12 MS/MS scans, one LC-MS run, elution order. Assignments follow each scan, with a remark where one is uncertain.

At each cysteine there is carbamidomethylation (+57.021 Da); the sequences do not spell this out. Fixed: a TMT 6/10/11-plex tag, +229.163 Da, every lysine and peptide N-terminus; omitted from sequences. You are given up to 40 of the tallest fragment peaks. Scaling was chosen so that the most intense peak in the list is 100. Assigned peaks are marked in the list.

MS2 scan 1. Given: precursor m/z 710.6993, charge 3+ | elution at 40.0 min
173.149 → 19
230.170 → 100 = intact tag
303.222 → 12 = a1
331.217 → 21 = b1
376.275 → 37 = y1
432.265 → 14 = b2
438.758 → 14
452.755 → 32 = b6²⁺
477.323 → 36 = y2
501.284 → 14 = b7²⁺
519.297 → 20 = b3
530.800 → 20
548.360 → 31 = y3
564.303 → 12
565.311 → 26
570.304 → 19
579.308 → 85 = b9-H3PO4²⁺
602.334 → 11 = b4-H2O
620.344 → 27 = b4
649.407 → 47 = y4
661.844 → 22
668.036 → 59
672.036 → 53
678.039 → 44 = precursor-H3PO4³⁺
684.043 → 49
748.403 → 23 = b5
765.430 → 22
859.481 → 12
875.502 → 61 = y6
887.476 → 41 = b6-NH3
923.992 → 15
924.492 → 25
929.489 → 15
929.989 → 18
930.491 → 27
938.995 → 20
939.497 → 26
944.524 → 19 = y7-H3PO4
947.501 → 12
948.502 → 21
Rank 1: TTSTQRPSS(+79.97)PETATK
Probability correct: 95%
Close rivals: -

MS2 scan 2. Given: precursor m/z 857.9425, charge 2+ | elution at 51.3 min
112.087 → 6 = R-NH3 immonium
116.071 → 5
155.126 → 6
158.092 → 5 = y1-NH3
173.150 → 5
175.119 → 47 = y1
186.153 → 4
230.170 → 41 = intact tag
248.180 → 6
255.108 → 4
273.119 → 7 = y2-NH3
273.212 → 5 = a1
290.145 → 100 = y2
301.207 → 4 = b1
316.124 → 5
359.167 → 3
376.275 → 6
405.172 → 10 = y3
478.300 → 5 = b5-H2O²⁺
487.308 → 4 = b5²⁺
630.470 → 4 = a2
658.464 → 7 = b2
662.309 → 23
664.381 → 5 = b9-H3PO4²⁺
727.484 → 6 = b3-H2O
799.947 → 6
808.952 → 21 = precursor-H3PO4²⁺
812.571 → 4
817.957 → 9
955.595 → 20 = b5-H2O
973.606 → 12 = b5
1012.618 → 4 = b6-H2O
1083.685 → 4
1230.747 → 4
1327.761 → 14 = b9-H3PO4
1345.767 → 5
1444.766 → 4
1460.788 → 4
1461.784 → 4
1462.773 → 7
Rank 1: AKSLDGVT(+79.97)N(+0.98)DR
Probability correct: 90%
Close rivals: -

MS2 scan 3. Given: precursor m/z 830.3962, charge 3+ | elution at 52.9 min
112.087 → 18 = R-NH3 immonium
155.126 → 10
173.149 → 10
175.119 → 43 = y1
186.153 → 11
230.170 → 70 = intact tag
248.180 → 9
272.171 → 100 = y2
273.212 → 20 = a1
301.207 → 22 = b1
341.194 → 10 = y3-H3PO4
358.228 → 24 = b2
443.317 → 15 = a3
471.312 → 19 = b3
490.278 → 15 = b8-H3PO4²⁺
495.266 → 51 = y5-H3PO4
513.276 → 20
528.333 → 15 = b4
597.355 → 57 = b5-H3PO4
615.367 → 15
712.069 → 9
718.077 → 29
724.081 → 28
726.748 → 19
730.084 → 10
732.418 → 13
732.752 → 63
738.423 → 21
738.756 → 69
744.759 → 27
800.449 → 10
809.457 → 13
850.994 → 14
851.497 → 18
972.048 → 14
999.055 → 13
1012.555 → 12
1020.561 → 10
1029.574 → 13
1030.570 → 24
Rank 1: AGLGS(+79.97)PERPPKTS(+79.97)PGS(+79.97)PR
Probability correct: 65%
Close rivals: AGLGSPERPPKT(+79.97)S(+79.97)PGS(+79.97)PR - 10%; AGLGS(+79.97)PERPPKT(+79.97)SPGS(+79.97)PR - 5%

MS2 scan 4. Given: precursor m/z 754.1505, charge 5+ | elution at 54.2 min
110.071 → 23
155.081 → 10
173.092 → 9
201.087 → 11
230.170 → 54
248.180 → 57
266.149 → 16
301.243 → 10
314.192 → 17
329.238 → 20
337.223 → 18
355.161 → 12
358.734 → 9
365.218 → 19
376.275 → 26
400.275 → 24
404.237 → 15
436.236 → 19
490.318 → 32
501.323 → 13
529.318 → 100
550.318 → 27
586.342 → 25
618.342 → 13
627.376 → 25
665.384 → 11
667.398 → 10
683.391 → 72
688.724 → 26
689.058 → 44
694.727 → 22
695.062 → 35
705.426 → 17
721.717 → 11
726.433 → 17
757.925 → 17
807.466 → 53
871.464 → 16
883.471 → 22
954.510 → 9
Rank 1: unassigned

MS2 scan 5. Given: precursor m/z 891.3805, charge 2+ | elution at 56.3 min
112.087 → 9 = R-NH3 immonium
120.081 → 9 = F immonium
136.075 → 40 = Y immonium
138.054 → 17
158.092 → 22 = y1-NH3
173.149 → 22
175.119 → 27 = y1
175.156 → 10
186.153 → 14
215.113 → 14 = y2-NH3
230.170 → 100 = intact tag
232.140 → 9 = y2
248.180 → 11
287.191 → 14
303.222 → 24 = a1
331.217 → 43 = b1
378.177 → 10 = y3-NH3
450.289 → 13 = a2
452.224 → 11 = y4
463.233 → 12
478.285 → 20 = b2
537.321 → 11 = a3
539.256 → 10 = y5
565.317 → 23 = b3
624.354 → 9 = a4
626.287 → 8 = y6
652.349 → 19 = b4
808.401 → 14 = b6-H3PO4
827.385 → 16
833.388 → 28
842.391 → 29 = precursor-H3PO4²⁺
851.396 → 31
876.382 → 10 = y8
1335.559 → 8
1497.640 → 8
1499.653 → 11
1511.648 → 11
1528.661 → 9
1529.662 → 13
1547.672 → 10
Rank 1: TFSSSS(+79.97)YSSSGYGR
Probability correct: 50%
Close rivals: TFSSS(+79.97)SYSSSGYGR - 40%

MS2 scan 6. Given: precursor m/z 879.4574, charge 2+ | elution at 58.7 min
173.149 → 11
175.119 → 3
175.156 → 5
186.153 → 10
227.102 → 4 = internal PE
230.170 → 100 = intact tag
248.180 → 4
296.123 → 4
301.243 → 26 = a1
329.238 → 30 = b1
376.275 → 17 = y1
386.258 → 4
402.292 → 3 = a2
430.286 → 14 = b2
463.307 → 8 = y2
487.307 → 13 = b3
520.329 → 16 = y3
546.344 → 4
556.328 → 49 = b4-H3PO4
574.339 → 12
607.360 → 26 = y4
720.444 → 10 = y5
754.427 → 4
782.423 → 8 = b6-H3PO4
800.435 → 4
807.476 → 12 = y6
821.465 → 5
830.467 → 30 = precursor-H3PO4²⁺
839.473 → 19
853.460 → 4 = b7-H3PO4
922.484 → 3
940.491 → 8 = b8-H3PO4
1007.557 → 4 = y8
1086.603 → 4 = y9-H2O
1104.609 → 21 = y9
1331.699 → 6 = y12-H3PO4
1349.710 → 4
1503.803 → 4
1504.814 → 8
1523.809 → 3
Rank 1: VTGS(+79.97)PEASISGSK
Probability correct: 99%
Close rivals: -

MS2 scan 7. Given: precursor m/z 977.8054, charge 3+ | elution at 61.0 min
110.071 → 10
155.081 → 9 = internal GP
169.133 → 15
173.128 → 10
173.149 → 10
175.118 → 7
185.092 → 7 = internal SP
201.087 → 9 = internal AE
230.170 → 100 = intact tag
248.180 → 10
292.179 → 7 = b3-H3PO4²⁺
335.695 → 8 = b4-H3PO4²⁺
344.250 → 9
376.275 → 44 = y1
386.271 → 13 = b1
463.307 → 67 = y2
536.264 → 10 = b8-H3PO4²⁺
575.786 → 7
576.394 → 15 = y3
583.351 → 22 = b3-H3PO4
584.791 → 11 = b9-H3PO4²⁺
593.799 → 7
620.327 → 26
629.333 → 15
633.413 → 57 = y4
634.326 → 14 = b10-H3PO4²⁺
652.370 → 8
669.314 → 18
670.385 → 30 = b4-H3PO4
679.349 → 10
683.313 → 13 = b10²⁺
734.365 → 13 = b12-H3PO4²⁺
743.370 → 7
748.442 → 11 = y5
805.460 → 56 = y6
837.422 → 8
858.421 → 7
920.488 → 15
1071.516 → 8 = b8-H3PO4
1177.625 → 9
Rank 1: RQS(+79.97)SPSCGPVAETSSIGNGDGISK as its M+2 isotope
Probability correct: 80%
Close rivals: RQSS(+79.97)PSCGPVAETSSIGNGDGISK as its M+2 isotope - 20%

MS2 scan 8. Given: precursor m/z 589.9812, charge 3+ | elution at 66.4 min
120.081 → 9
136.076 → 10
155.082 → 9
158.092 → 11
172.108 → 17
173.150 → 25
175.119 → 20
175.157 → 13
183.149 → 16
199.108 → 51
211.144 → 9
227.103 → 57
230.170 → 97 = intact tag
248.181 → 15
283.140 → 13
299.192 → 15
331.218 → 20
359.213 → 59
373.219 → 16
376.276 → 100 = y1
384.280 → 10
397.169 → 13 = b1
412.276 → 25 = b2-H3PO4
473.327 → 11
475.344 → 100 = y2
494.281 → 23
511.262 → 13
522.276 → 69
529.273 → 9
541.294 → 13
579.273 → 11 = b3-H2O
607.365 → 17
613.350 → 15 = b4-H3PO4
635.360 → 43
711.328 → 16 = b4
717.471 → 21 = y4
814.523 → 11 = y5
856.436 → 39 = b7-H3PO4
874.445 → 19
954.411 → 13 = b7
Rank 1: S(+79.97)LSNAGDPEIVK
Probability correct: 99%
Close rivals: -

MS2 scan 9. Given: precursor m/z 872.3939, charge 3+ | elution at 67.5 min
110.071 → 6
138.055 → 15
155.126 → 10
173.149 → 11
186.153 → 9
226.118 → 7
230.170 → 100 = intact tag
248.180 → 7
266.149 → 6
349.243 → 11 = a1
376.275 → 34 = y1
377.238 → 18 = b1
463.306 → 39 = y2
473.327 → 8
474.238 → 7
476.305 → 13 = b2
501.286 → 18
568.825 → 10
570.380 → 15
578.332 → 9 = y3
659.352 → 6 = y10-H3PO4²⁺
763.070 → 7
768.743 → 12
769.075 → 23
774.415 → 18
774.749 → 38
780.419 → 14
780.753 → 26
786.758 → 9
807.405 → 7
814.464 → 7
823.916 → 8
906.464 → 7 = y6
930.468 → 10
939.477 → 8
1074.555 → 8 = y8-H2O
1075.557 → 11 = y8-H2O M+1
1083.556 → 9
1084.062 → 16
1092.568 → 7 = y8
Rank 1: FVS(+79.97)SFS(+79.97)RRS(+79.97)SVAQEDSK
Probability correct: 20%
Close rivals: FVS(+79.97)S(+79.97)FSRRS(+79.97)SVAQEDSK - 15%; FVSS(+79.97)FS(+79.97)RRS(+79.97)SVAQEDSK - 10%; FVS(+79.97)SFSRRS(+79.97)S(+79.97)VAQEDSK - 10%

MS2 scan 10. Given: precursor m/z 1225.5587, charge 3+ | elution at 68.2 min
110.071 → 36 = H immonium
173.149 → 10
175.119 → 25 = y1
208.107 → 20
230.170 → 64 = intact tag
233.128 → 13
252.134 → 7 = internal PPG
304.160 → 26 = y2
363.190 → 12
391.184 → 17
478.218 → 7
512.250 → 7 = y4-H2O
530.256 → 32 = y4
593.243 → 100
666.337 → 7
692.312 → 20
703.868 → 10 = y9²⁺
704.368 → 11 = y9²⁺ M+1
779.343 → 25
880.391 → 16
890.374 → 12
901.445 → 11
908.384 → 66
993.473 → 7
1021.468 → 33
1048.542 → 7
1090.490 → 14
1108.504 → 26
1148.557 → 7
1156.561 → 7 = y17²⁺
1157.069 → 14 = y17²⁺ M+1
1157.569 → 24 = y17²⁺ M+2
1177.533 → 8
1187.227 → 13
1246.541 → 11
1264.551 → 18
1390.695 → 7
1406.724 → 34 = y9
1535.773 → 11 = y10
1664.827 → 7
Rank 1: CSDVSELSSS(+79.97)PPGPYHQEPYVCKPEER as its M+2 isotope
Probability correct: 20%
Close rivals: CS(+79.97)DVSELSSSPPGPYHQ(+0.98)EPYVCKPEER as its M+1 isotope - 15%; CSDVSELSSSPPGPY(+79.97)HQEPYVCKPEER as its M+2 isotope - 5%; CS(+79.97)DVSELSSSPPGPYHQEPYVCKPEER as its M+2 isotope - 5%

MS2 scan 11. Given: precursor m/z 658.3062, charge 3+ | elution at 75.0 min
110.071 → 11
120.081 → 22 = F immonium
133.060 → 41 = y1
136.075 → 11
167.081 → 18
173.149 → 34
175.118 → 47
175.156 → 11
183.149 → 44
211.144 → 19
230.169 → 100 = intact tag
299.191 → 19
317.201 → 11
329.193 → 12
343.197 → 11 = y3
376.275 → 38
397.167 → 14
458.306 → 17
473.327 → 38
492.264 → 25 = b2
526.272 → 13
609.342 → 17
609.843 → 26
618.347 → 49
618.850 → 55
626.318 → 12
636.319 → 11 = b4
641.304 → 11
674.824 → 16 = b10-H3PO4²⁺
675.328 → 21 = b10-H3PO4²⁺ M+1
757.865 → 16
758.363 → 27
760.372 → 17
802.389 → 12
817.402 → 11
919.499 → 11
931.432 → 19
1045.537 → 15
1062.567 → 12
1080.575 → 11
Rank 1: FDGSENRPFS(+79.97)PSPLN
Probability correct: 55%
Close rivals: FDGSENRPFSPS(+79.97)PLN - 10%

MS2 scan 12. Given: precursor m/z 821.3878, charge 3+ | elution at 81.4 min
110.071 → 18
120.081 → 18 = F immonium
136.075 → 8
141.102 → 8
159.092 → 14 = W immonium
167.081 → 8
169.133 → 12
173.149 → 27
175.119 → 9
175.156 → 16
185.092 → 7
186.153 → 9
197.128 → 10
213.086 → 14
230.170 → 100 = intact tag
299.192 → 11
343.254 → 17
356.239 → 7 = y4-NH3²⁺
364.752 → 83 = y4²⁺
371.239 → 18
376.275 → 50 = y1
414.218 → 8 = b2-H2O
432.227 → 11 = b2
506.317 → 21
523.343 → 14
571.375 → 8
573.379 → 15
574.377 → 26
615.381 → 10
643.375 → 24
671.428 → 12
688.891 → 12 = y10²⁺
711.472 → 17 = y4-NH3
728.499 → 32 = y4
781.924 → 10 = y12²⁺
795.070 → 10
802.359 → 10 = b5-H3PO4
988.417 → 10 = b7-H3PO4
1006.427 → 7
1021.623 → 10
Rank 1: SDS(+79.97)WDADAFSVEDPVRK
Probability correct: 60%
Close rivals: S(+79.97)DSWDADAFSVEDPVRK - 30%

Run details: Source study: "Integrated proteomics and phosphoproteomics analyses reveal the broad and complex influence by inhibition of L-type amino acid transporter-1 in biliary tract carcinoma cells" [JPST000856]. Source organism: Homo sapiens. Conditions of this sample: strain: HuCCT1; material: biliary tract cancer cells; extract: IMAC phosphopeptide enrichment. Proteins were proteolysed with trypsin. MS/MS acquired on Q Exactive.